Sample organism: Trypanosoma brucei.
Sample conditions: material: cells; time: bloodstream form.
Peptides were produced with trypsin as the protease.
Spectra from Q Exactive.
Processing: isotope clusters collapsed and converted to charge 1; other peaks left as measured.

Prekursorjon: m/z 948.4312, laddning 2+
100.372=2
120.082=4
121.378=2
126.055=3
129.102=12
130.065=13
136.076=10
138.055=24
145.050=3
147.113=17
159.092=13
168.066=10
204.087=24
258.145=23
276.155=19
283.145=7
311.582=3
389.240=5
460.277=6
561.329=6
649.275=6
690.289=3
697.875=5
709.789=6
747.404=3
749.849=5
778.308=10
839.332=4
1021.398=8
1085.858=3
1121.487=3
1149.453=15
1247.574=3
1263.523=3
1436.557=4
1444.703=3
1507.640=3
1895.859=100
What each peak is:
ion	m/z
y1	147.113
y2	276.155
y3	389.240
y4	460.277
y5	561.329
y6	747.404
y10	1247.574
y12 2+	749.849
b5	649.275
b6	778.308
b8	1021.398
b9	1149.453
b12	1507.640
y1-H2O	129.102
y2-H2O	258.145
b11-H2O 2+	709.789
a2	283.145
precursor	1895.859
imm. F	120.082
imm. Y	136.076
imm. W	159.092
Assignment: YFSGH[Carbamidomethyl]ENEQWTAIEK, fair or [Carbamidomethyl]-YFSGHENEQWTAIEK, speculative
Too few site-determining ions to place the modification firmly.